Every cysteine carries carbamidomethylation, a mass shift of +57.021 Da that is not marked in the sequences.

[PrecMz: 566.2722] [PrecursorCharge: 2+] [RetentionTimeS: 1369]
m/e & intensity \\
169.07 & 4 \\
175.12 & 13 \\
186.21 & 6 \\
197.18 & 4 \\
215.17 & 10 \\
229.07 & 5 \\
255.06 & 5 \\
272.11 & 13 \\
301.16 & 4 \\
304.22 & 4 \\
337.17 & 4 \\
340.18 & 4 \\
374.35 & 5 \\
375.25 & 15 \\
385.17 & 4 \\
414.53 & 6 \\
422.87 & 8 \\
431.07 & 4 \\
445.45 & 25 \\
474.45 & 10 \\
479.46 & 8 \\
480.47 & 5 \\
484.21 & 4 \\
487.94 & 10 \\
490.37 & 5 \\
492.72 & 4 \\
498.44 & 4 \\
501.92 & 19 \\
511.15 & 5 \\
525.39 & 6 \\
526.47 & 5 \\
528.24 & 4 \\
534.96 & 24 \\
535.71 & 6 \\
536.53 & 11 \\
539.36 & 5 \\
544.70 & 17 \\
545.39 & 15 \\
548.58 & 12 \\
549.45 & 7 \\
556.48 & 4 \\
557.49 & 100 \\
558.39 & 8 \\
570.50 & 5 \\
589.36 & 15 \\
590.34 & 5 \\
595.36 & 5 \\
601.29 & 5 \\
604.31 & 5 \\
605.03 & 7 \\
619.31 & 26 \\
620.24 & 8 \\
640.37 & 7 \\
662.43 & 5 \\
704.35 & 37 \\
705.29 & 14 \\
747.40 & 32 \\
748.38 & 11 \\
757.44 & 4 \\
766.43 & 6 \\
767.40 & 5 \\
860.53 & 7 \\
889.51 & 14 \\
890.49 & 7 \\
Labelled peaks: 175.12 [y1+ +R], 304.22 [y2+ +E], 375.25 [y3+ +A], 619.31 [y5+ +ED], 747.40 [y6+ +K], 860.53 [y7+ +L], 487.94 [y8++ +N], 272.11 [b2+ +(+43.01)-NN], 385.17 [b3+ +L], 757.44 [b6+ +KED], 601.29 [y5-H2O+], 255.06 [b2-NH3+], 557.49 [parent-H2O++], 620.24 [y5+ isotope], 748.38 [y6+ isotope]
ID: (+43.01)-NNLKEDAER
Confidence: 85%
Competing matches: other (confidence 15%)
Mods: carbamylation on the N-terminus | Monoisotopic mass: 1130.5316 Da | Explained intensity: 38% | Cleavages seen: 7 of 8 | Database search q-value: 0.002 | Neutral mass: 1130.530 Da

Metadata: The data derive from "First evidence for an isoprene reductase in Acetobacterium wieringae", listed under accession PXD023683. Recorded for this sample: organism: enrichment culture (Acetobacterium wieringae and Comamonas sp.); material: cells; medium: H2/bicarbonate minimal medium; treatment: isoprene; time: 10 days. Proteolysis: trypsin. MS instrument: Orbitrap Fusion Lumos | fragmentation: HCD. Fragments were measured at unit resolution, so match them within 0.5 m/z.